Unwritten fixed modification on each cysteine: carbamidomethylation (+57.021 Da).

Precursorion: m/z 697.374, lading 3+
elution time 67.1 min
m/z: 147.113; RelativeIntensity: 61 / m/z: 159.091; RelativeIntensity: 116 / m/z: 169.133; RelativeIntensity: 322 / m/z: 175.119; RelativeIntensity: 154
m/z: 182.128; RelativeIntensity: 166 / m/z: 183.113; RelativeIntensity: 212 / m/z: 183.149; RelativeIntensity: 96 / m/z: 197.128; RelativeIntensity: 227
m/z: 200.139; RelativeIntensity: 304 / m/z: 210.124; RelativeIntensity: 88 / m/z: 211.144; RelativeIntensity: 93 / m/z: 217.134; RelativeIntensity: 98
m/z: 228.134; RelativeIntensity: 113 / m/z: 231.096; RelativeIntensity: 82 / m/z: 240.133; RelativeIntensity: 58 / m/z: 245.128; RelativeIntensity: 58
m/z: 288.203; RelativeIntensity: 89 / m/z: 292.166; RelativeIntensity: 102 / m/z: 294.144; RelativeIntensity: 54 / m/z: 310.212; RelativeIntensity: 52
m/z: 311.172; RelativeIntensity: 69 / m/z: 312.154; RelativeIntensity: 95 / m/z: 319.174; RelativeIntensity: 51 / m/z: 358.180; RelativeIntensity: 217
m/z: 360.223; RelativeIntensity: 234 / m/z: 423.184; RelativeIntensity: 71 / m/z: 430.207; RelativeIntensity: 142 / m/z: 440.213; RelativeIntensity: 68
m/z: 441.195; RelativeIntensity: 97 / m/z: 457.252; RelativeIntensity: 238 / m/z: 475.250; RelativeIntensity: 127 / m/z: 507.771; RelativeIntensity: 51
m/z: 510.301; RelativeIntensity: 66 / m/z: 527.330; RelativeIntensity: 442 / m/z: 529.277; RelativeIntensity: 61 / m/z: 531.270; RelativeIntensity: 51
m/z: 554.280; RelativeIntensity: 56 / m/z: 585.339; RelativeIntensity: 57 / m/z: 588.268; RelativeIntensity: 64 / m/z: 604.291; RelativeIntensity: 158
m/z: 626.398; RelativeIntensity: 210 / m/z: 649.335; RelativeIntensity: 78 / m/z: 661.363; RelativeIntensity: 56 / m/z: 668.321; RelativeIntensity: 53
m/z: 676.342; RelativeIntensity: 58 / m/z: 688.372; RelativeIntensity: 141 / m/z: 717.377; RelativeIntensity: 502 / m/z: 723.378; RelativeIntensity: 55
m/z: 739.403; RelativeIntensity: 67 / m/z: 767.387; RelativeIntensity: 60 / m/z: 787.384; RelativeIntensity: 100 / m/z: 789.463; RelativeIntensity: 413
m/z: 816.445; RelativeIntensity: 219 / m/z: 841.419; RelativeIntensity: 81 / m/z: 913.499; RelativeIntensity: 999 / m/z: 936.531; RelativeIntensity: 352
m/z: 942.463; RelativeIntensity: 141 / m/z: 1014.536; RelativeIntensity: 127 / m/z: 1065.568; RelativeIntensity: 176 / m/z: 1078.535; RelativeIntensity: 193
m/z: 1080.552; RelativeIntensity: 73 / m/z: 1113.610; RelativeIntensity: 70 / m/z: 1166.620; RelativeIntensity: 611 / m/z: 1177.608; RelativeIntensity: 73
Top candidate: YKPLM[Oxidation]PFGQVPVIEDGGVK
Match confidence: confident
Chemical formula: C97H152N22O27S | Calculated mass: 2089.0918 Da | Share of listed intensity explained: 38% | Bond coverage: 10 of 18 | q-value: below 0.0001 | Measured neutral mass: 2089.100 Da
Peak assignments: y1 at 147.113; b2 at 292.166; internal PVI at 310.212; internal PLM[Oxidation] at 358.180; y4 at 360.223; internal PFGQ at 430.207; y9²⁺ at 457.252; y5 at 475.250; internal PFGQV at 529.277; internal PVIED at 554.280; b5-CH4SO at 585.339; y6 at 604.291; b5 at 649.335; y7 at 717.377; y8 at 816.445; y9 at 913.499; b9-CH4SO at 1014.536; b9 at 1078.535; b10-CH4SO at 1113.610; b10 at 1177.608

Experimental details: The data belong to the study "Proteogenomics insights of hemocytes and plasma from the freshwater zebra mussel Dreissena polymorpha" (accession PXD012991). Material from Dreissena polymorpha was analysed. The peptides result from digestion with trypsin. For these measurements the instrument was Q Exactive.